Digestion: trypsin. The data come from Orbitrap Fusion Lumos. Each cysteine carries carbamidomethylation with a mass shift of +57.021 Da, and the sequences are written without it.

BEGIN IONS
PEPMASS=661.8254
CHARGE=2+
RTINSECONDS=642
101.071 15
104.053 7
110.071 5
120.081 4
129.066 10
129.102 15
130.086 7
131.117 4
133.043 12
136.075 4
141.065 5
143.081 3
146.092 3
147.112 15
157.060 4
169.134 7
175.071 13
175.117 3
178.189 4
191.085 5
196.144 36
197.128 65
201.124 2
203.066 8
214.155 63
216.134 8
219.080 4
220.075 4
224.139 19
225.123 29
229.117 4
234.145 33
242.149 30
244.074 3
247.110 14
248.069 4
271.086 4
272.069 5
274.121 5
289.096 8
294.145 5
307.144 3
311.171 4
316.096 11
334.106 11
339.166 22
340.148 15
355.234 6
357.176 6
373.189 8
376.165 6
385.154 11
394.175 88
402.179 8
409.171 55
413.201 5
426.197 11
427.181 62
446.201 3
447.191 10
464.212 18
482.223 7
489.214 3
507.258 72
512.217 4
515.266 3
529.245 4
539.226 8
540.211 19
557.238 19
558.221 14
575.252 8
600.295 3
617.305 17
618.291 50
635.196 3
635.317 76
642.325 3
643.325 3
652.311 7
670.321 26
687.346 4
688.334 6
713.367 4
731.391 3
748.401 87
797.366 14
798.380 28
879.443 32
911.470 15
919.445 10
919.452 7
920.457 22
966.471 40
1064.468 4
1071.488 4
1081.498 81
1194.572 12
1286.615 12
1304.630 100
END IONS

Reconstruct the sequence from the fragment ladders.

The precursor ion (m/z 661.8254, charge 2+) has a neutral mass of 1321.636 Da.

y series (read from the C-terminus; start 19.018, water plus a proton):
y1 147.112: +128.094 = K
y2 234.145: +87.033 = S
y3 394.175: +160.030 = C(+57.02)
y4 507.258: +113.083 = L/I
y5 635.317: +128.059 = Q
y6 748.401: +113.084 = L/I
y7 879.443: +131.042 = M
y8 966.471: +87.028 = S
y9 1081.498: +115.027 = D
Step from the last y ion to MH+: 241.15 = maybe L/I + Q; order not shown

Reading the b ions from the N-terminus, with a proton (1.007) as the start:
b2 242.149: +241.142 = maybe L/I + Q; order not shown
b3 357.176: +115.027 = D
b5 575.252: +218.076 = maybe A + M(+15.99), or M + S; order not shown
b6 688.334: +113.082 = L/I

What the steps support is [241.142]DSMLQLCSK; they leave the rest open. Read L as L or I.

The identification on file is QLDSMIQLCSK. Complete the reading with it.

QL accounts for the 241.142 gap (calc. 241.143).
The peptide's calculated mass is 1321.637 Da.

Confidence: very strong
Explained peaks: {"101.071": "a1", "104.053": "immonium M", "129.102": "y1-H2O", "130.086": "y1-NH3", "133.043": "immonium C(cam)", "147.112": "y1", "175.071": "int DS-CO", "191.085": "int SM-CO", "201.124": "int LD-CO", "203.066": "int DS", "214.155": "a2", "216.134": "y2-H2O", "219.080": "int SM", "220.075": "int CS-CO", "224.139": "b2-H2O", "225.123": "b2-NH3", "229.117": "int LD", "234.145": "y2", "242.149": "b2", "248.069": "int CS", "274.121": "int LC", "316.096": "int DSM-H2O", "334.106": "int DSM", "339.166": "b3-H2O", "340.148": "b3-NH3", "355.234": "int IQL", "357.176": "b3", "373.189": "int MIQ", "376.165": "y3-H2O", "394.175": "y3", "402.179": "int QLC", "426.197": "b4-H2O", "427.181": "b4-NH3", "447.191": "int LDSM", "489.214": "int QLCS", "507.258": "y4", "515.266": "int IQLC", "557.238": "b5-H2O", "558.221": "b5-NH3", "575.252": "b5", "617.305": "y5-H2O", "618.291": "y5-NH3", "635.317": "y5", "670.321": "b6-H2O", "688.334": "b6", "748.401": "y6", "798.380": "b7-H2O", "879.443": "y7", "911.470": "b8-H2O", "966.471": "y8", "1064.468": "y9-NH3", "1071.488": "b9-H2O", "1081.498": "y9"}